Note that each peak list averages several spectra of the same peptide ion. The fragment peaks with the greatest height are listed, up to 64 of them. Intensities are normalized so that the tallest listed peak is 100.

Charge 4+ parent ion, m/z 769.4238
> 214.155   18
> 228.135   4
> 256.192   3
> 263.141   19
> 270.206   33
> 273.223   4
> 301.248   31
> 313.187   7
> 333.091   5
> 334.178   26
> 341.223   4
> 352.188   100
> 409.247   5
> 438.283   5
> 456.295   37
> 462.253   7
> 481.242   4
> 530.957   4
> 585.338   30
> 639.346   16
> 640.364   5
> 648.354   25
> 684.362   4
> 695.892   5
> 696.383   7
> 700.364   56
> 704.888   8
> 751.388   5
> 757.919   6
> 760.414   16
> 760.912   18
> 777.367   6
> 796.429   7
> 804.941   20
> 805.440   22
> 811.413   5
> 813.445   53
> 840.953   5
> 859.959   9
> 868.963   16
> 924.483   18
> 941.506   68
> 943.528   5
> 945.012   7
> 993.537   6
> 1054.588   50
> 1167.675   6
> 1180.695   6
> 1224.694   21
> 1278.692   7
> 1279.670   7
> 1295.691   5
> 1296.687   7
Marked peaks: 456.295 (y4+), 585.338 (y5+), 700.364 (y6+), 813.445 (y7+), 941.506 (y8+), 1054.588 (y9+), 1167.675 (y10+), 1224.694 (y11+), 313.187 (b3+), 1296.687 (b12+), 805.440 (b15++), 840.953 (b16++), 438.283 (y4-H2O+), 796.429 (y7-NH3+), 924.483 (y8-NH3+), 462.253 (y8-H2O++), 409.247 (b4-NH3+), 993.537 (b9-H2O+), 1278.692 (b12-H2O+), 1279.670 (b12-NH3+), 696.383 (b13-H2O++), 760.912 (b14-H2O++), 214.155 (a2+), 228.135 (int(GIG)), 341.223 (int(GIGI))
First choice: QIALALR[+0.9840]DEVADLEAAGIGIIQIDEPALR - 70%; else Q[+0.9840]IALALRDEVADLEAAGIGIIQIDEPALR - 15%
The fragments leave the site open.

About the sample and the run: Species: Escherichia coli. The fragments were produced by HCD.